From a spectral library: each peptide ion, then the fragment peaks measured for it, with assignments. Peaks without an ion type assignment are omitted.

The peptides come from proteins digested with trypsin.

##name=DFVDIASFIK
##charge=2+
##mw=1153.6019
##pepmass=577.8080
m/z (Th)  Relative  annotation
120.080  310  imm. F
187.109  41  internal VD-CO
201.124  55  internal DI-CO
215.103  30  internal VD
229.120  26  internal DI
235.108  1000  a2
260.196  85  y2
263.105  398  b2
407.270  48  y3
419.231  35  internal IASF
565.334  172  y5
678.418  178  y6
793.446  562  y7
892.511  329  y8
Match probability: 0.99